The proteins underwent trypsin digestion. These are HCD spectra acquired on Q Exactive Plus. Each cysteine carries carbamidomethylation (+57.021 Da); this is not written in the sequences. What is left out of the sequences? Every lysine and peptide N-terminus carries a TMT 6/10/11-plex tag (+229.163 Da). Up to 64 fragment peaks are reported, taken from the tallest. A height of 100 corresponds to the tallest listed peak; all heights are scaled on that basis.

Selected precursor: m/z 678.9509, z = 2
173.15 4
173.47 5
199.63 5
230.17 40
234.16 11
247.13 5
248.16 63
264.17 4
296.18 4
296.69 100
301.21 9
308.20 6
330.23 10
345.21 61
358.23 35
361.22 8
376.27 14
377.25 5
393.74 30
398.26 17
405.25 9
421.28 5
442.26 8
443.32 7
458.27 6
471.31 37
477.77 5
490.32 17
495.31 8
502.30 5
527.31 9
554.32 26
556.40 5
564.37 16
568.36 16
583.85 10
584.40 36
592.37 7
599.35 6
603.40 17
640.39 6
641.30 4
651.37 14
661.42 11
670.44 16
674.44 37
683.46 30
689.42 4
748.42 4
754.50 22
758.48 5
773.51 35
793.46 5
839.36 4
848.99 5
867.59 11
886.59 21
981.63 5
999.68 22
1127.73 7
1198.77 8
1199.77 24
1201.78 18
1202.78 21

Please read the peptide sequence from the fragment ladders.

Precursor m/z 678.9509, charge 2+, neutral mass 1355.887 Da.

y series, reading in from the C-terminus, initial value water plus a proton (19.018):
y1 376.27: +357.25 = K(+229.16)
y2 490.32: +114.05 = N
y3 603.40: +113.08 = L/I
y4 674.44: +71.04 = A
y5 773.51: +99.07 = V
y6 886.59: +113.08 = L/I
y7 999.68: +113.09 = L/I
From the last y ion to the intact peptide (MH+): 357.21 = Q with the terminal +229.16

b series, N-terminal end first, starting from the mass of a proton (1.007):
b1 358.23: +357.22 = Q with the terminal +229.16
b2 471.31: +113.08 = L/I
b3 584.40: +113.09 = L/I
b4 683.46: +99.06 = V
b5 754.50: +71.04 = A
b6 867.59: +113.09 = L/I
b7 981.63: +114.04 = N
Last b ion to whole peptide (MH+, less water): 357.25 = K(+229.16)

The spectrum matches QLIVALNK, whose calculated mass is 1355.891 Da. Telling L from I takes more than these masses.

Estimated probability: 99%
Assignments: tag ion at 230.17, a1 at 330.23, b1 at 358.23, y1 at 376.27, a2 at 443.32, b2 at 471.31, y2 at 490.32, a3 at 556.40, b3 at 584.40, y3 at 603.40, parent-NH3²⁺ at 670.44, y4 at 674.44, b4 at 683.46, b5 at 754.50, y5 at 773.51, b6 at 867.59, y6 at 886.59, b7 at 981.63, y7 at 999.68